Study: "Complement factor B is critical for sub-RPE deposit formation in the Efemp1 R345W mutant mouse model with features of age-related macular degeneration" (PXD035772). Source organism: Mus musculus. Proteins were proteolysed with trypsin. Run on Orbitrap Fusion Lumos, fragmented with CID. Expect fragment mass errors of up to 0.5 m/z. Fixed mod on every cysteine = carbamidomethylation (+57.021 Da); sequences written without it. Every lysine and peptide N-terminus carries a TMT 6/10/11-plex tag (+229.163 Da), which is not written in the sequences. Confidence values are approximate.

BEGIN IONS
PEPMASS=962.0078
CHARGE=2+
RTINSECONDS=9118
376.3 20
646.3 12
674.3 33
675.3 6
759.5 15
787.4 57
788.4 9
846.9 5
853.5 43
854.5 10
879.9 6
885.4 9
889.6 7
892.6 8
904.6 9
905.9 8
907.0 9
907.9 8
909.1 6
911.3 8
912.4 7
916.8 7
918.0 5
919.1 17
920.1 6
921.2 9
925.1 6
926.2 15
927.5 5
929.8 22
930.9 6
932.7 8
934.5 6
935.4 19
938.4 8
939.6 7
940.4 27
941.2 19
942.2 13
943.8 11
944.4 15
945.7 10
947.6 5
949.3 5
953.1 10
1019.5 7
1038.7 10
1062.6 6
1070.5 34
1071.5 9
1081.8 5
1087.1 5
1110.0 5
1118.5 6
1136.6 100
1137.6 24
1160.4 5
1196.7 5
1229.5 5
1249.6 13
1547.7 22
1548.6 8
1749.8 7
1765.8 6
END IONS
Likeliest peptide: GSNWIPADSFQDK
Reliability: fairly confident, 85%
Lower-ranked matches: something else - doubtful, 15%
Elemental formula: C81[13C]8H133N19[15N]2O26
Calculated monoisotopic mass: 1921.9940 Da
Precursor error: +3.7 ppm
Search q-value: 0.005
Source protein: Beta-mannosidase (Manba, Q8K2I4)
Position in protein: 354-366
Order taken from the database: G1-W4, P6-D8, S9-D12
Fragment assignments:
1136.6	y8
787.4	b5
853.5	y5
1070.5	b8
674.3	b4
1137.6	y8 M+1
1547.7	b12
376.3	y1
759.5	a5
1249.6	y9
646.3	a4
854.5	y5 M+1
953.1	precursor-H2O++
788.4	b5 M+1
1071.5	b8 M+1
1548.6	b12 M+1
938.4	b7-NH3
675.3	b4 M+1
1118.5	y8-H2O
927.5	a7